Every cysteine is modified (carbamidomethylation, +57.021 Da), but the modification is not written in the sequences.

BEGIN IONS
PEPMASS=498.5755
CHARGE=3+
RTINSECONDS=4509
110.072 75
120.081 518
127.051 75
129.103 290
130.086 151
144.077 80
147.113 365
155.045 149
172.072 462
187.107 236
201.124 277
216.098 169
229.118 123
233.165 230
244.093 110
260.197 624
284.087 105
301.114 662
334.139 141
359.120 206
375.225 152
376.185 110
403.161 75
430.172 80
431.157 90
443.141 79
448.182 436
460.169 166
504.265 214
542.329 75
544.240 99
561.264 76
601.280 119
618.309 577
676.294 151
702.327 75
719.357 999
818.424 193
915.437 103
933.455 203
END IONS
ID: NGEFIDVTNEDLK (prob. 0.99)
Bonds covered: 11 of 12 | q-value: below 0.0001 | Stretches of unproven order: N1-G2
Ions assigned: 120.081 immonium F, 129.103 y1-18, 130.086 y1-17, 144.077 a2, 147.113 y1, 155.045 b2-17, 172.072 b2, 201.124 int. VT, 216.098 int. TN, 229.118 int. ID, 244.093 int. NE, 260.197 y2, 284.087 b3-17, 301.114 b3, 334.139 int. GEF, 359.120 int. NED, 375.225 y3, 376.185 int. FID, 430.172 b4-18, 431.157 b4-17, 448.182 b4, 460.169 int. TNED, 504.265 y4, 544.240 b5-17, 561.264 b5, 601.280 y5-17, 618.309 y5, 676.294 b6, 702.327 y6-17, 719.357 y6, 818.424 y7, 915.437 y8-18, 933.455 y8

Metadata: The study covers Escherichia coli and Bacillus subtilis subsp. subtilis 6051-HGW. Sample details: strain: ATCC 6051; material: cells; medium: Bacillus minimal medium with glucose; treatment: glucose-2-13C labeling; dose: 0% 13C2 glucose (natural abundance). For digestion, trypsin was used. Which instrument and fragmentation? Q Exactive Plus and HCD.